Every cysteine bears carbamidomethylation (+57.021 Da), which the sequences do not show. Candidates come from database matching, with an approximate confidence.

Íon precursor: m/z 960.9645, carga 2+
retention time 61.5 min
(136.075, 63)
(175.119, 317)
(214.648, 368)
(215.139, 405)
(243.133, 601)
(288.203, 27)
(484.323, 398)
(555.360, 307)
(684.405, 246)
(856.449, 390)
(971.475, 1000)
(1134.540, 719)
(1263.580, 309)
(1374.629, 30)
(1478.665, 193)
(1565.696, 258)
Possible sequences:
1. ELLSSQEYDGDEAPVVR(me) | 35%
Precursor neutral mass: 1919.914 Da
Fragment annotation: 136.075 (immonium Y); 215.139 (a2); 243.133 (b2); 288.203 (y2); 484.323 (y4); 555.360 (y5); 684.405 (y6); 856.449 (y8); 971.475 (y9); 1134.540 (y10); 1263.580 (y11); 1478.665 (y13); 1565.696 (y14)

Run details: Digest: trypsin. The instrument was Q Exactive.